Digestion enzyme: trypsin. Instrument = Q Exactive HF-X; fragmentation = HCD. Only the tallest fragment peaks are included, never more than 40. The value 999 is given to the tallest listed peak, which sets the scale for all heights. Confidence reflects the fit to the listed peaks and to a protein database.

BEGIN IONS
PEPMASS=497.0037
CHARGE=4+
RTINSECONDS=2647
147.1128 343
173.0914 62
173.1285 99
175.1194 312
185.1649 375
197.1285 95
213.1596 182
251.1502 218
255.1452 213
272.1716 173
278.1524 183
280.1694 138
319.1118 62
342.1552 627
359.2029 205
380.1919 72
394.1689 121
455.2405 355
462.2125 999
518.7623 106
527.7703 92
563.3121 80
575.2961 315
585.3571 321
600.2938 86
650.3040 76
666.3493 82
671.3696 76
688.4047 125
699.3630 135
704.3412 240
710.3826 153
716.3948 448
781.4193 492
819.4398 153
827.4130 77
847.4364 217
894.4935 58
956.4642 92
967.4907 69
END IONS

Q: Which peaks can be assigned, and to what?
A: [(175.1194, "y_1+ +R"), (272.1716, "y_2+ +P"), (359.2029, "y_3+ +S"), (462.2125, "y_4+ +C"), (575.2961, "y_5+ +I"), (704.3412, "y_6+ +E"), (342.1552, "b_3+ +FGH"), (455.2405, "b_4+ +I"), (527.7703, "b_10++"), (255.1452, "y_2-NH3+"), (518.7623, "b_10-H2O++"), (251.1502, "internal HI")]

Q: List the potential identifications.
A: {"FGHIPSKGETVQEICSPR": 0.99}